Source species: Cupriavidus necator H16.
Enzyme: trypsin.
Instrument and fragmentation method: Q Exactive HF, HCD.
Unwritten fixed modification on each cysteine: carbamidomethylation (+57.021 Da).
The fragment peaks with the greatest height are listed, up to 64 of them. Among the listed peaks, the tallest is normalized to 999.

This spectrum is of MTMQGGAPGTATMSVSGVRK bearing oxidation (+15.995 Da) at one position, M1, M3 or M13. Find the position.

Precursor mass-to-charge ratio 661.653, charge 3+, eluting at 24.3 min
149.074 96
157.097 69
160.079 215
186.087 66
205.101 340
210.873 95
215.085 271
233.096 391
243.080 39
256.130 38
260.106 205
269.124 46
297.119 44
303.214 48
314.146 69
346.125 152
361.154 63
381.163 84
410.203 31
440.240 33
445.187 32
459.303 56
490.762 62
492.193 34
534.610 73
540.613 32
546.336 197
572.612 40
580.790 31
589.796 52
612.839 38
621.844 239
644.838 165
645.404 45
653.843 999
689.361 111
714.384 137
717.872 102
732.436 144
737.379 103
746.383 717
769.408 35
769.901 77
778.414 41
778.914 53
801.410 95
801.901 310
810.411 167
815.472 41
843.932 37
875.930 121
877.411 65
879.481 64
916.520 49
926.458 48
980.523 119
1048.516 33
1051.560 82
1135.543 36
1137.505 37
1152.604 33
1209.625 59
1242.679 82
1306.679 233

M13 accounts for y13 2+ at 653.843, y16 2+ at 746.383 and y13 at 1306.679, which M3 cannot do. With the modification on M13 there is a fit to b2 at 233.096, y13 2+ at 653.843 and y16 2+ at 746.383; with it on M1 there is not. The location is M13: MTMQGGAPGTATM[Oxidation]SVSGVRK.

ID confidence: firm
Fragment matches: {"157.097": "GV internal", "186.087": "QG internal", "205.101": "a2", "215.085": "b2-H2O", "233.096": "b2", "256.130": "PGT internal", "260.106": "MQ internal", "303.214": "y2", "314.146": "QGGA internal", "346.125": "b3-H2O", "361.154": "TMQ internal", "440.240": "y8 2+", "459.303": "y4", "490.762": "y9 2+", "492.193": "b4", "540.613": "y17 3+", "546.336": "y5", "621.844": "y13-CH4SO 2+", "644.838": "y13-H2O 2+", "645.404": "y6", "653.843": "y13 2+", "689.361": "y14 2+", "714.384": "y16-CH4SO 2+", "717.872": "y15 2+", "732.436": "y7", "737.379": "y16-H2O 2+", "746.383": "y16 2+", "778.414": "y17-CH4SO 2+", "778.914": "y17-CH4SO 2+ isotope", "801.410": "y17-H2O 2+", "801.901": "y17-NH3 2+", "810.411": "y17 2+", "815.472": "y8-CH4SO", "843.932": "y18-CH4SO 2+", "875.930": "y18 2+", "916.520": "y9-CH4SO", "926.458": "y19 2+", "980.523": "y9", "1051.560": "y10", "1152.604": "y11", "1209.625": "y12", "1242.679": "y13-CH4SO", "1306.679": "y13"}